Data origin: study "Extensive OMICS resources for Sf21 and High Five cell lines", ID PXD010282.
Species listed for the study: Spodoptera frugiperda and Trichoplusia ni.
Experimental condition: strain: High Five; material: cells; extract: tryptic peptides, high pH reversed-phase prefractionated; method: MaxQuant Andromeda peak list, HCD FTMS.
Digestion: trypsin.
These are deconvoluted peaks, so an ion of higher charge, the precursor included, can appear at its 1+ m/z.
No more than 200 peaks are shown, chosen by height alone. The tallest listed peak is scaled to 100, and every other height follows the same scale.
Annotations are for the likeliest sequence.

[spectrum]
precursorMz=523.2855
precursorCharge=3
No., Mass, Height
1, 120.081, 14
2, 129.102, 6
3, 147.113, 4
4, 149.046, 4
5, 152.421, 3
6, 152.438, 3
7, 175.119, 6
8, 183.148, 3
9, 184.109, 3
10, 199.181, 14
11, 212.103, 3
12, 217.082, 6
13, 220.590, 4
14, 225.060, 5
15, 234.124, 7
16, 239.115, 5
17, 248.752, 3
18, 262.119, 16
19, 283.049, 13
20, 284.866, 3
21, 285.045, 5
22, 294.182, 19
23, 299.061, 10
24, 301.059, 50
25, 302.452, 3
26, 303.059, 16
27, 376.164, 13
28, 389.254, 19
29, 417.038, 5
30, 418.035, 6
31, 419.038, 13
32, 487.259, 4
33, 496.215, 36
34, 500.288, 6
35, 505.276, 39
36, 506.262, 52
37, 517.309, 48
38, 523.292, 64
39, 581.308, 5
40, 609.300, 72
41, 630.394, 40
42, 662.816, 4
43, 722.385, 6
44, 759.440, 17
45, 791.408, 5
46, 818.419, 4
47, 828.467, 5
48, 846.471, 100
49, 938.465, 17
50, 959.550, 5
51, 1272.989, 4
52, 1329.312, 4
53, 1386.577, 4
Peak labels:
ion	m/z
y1 +R	175.119
y3 +TL	389.254
y4 +Q	517.309
y5 +I	630.394
y6 +E	759.440
y7 +S	846.471
y8 +L	959.550
b2 +HT	239.115
b4 +EQ	496.215
b5 +L	609.300
b6 +L	722.385
b8 +SE	938.465
y4-NH3	500.288
y7-H2O	828.467
b7-H2O	791.408
a5	581.308
internal-SE	217.082
Best hit: HTEQLLSEIQTLR 0.99
Modifications: none
Theoretical neutral mass: 1566.8366 Da
Precursor error: -1.2 ppm
Intensity explained: 48%
Cleavages seen: 9 of 12
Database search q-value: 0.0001
Measured neutral mass: 1566.835 Da